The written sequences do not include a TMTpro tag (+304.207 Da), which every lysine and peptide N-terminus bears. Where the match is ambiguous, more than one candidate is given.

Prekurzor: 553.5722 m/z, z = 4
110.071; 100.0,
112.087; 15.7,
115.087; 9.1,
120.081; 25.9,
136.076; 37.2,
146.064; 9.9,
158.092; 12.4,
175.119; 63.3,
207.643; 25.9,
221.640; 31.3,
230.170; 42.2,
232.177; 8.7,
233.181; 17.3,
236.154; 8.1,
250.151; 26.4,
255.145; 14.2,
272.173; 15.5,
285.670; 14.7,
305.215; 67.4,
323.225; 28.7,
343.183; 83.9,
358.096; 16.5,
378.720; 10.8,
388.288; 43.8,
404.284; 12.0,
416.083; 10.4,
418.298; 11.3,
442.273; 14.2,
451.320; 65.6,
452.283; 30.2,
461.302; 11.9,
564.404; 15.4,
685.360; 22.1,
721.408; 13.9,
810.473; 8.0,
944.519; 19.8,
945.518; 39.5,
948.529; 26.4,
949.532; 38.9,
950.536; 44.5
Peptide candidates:
#1 HGADVNAKDMLK - 99%
PTMs: only the fixed ones; Matched intensity: 40%; Protein: GA-binding protein subunit beta-1 (GABPB1, Q06547); Residues: 93-104; Neutral mass: 2210.260 Da
Identified fragments:
110.071 immonium H
221.640 b1++
250.151 b2++
285.670 b3++
305.215 cleaved tag
343.183 b4++
442.273 b1
451.320 y1
564.404 y2
685.360 b4
810.473 y4

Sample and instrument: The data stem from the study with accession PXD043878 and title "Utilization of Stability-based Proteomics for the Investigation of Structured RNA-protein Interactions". Sample organism: Homo sapiens. Protein digestion was performed with trypsin. Fragmentation: HCD; instrument: Orbitrap Exploris 480.